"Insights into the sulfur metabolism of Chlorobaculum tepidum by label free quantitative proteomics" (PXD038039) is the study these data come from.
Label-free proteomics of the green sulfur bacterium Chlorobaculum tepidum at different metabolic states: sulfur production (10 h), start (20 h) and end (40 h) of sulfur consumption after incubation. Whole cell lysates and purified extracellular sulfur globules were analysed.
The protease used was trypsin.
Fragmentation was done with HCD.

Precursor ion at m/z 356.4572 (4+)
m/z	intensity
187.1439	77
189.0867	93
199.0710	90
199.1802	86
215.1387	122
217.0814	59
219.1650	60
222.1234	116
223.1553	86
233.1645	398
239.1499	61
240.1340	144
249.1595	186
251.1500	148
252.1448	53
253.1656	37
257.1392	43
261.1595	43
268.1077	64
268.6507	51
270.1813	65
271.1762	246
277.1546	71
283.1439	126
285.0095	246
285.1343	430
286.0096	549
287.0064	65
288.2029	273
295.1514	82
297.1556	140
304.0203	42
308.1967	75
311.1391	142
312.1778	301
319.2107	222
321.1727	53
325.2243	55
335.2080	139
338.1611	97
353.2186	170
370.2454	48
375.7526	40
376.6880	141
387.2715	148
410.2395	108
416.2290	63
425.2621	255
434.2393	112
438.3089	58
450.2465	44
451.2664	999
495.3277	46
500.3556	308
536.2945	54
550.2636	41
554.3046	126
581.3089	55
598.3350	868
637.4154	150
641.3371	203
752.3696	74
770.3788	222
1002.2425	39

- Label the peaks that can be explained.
  y2 (312.1778) | y3 (425.2621) | y4 (554.3046) | y5 (641.3371) | y5 2+ (321.1727) | y6 (770.3788) | b3 (370.2454) | y2-NH3 (295.1514) | y4-H2O (536.2945) | y4-H2O 2+ (268.6507) | y6-H2O (752.3696) | y6-H2O 2+ (376.6880) | b2-H2O (239.1499) | b2-NH3 (240.1340) | b3-NH3 (353.2186) | b4-H2O 2+ (233.1645)

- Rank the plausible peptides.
  #1 QKLLGIESELHR (prob. 99%)

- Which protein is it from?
  Probable chaperone protein ClpB 1 (clpB1, Q8KG79), residues 130 to 141.

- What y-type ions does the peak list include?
  y2, y3, y4, y5 and y6.

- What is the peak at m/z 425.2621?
  m/z 425.2621 corresponds to y3, i.e. the last 3 residues (LHR), charge 1+.

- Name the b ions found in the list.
  b3.